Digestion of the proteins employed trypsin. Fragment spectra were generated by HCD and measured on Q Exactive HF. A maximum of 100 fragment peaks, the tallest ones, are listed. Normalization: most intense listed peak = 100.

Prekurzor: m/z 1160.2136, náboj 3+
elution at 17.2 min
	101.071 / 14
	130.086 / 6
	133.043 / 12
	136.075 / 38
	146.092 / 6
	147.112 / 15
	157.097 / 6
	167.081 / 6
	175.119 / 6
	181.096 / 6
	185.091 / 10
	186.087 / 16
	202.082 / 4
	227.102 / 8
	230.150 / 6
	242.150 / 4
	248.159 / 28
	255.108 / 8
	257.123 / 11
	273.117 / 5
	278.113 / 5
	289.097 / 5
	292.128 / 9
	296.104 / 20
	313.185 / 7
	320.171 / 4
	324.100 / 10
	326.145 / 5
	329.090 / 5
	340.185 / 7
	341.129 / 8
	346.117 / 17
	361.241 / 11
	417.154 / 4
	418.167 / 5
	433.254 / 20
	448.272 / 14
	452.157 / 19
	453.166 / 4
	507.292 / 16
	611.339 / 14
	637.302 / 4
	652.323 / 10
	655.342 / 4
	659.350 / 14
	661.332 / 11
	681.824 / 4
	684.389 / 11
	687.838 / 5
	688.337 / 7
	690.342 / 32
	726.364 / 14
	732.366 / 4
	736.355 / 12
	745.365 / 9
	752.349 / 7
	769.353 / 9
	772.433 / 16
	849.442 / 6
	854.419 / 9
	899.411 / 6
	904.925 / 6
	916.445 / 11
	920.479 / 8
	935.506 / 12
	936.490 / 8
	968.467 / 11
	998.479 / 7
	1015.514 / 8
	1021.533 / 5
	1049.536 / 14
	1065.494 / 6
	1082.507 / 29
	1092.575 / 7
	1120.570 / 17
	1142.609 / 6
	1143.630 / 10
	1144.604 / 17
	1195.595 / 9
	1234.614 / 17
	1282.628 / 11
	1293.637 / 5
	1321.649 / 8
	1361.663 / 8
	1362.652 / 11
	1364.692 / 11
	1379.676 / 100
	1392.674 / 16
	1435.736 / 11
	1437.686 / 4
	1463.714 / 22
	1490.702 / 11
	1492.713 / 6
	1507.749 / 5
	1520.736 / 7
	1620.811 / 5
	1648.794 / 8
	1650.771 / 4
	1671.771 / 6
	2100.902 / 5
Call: IYRPEIYNANSAAGQC[Carbamidomethyl]YQPSLNNQDYSLTK
Conf.: near certain
Other contenders: n/a
Modified residues: carbamidomethylation on C16 | Cleavages seen: 26 of 29 | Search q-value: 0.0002 | Neutral mass: 3477.619 Da
Ions assigned: 101.071: imm. Q | 130.086: y(1)-NH3 | 133.043: imm. C(cam) | 136.075: imm. Y | 147.112: y(1) | 157.097: internal PS-CO | 167.081: internal PS-H2O | 185.091: internal PS | 186.087: internal NA | 202.082: internal NS | 227.102: internal PE | 230.150: y(2)-H2O | 248.159: y(2) | 255.108: internal ANS-H2O | 257.123: internal AGQ | 273.117: internal ANS | 278.113: internal YN | 289.097: internal QC[Carbamidomethyl] | 292.128: internal YQ | 296.104: internal C[Carbamidomethyl]Y-CO | 320.171: internal YR | 324.100: internal C[Carbamidomethyl]Y | 340.185: internal PEI | 346.117: internal GQC[Carbamidomethyl] | 361.241: y(3) | 417.154: internal AGQC[Carbamidomethyl] | 433.254: b(3) | 448.272: y(4) | 452.157: internal QC[Carbamidomethyl]Y | 611.339: y(5) | 652.323: b(11)-H2O(2+) | 659.350: b(5) | 661.332: b(11)(2+) | 681.824: y(12)-NH3(2+) | 687.838: b(12)-H2O(2+) | 688.337: b(12)-NH3(2+) | 690.342: y(12)(2+) | 726.364: y(6) | 732.366: b(13)(2+) | 745.365: y(13)-H2O(2+) | 772.433: b(6) | 854.419: y(7) | 904.925: b(16)(2+) | 935.506: b(7) | 968.467: y(8) | 1049.536: b(8) | 1065.494: y(9)-NH3 | 1082.507: y(9) | 1092.575: a(9) | 1120.570: b(9) | 1195.595: y(10) | 1234.614: b(10) | 1282.628: y(11) | 1321.649: b(11) | 1361.663: y(12)-H2O | 1362.652: y(12)-NH3 | 1364.692: a(12) | 1379.676: y(12) | 1392.674: b(12) | 1435.736: a(13) | 1463.714: b(13) | 1490.702: y(13)-NH3 | 1507.749: y(13) | 1520.736: b(14) | 1620.811: a(15) | 1648.794: b(15)